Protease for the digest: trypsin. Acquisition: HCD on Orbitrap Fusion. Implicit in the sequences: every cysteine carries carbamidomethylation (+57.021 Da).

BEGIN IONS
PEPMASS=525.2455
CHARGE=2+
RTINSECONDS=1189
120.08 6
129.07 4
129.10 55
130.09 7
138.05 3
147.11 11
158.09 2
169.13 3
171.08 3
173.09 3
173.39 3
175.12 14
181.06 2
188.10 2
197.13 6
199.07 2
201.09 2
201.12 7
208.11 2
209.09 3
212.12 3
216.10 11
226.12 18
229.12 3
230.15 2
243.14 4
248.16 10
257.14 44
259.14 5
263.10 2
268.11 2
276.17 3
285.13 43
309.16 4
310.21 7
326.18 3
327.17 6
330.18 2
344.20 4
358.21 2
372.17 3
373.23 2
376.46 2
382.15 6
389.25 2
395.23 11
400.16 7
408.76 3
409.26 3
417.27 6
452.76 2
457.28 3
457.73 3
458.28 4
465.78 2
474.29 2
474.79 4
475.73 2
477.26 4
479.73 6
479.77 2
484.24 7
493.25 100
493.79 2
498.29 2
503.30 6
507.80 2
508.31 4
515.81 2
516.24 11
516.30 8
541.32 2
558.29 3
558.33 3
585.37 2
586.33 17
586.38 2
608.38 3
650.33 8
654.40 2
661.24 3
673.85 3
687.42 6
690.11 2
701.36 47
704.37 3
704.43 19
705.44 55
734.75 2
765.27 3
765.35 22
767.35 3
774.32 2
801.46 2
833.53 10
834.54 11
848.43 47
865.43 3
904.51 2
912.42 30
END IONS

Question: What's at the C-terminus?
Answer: It is arginine (R).

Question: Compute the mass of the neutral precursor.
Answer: Computed: 1048.476 Da. Method: (m/z − 1.00728) × 2.

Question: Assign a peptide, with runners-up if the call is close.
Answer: HFDM[+15.9949]NLTR, probability 0.99

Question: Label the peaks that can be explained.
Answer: 120.08 is immonium F, 158.09 is y1-NH3, 175.12 is y1, 243.14 is y4-H2O(2+), 257.14 is a2, 259.14 is y2-NH3, 276.17 is y2, 285.13 is b2, 372.17 is a3, 382.15 is b3-H2O, 389.25 is y3, 400.16 is b3, 493.25 is prec-CH4SO(2+), 503.30 is y4, 516.24 is prec-H2O(2+), 586.33 is y5-CH4SO, 650.33 is y5, 661.24 is b5, 701.36 is y6-CH4SO, 765.35 is y6, 774.32 is b6, 848.43 is y7-CH4SO, 912.42 is y7

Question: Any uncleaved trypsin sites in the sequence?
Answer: None.

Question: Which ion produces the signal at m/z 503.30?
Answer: The ion observed at m/z 503.30 is y4. It represents the last 4 residues (NLTR), charge 1+.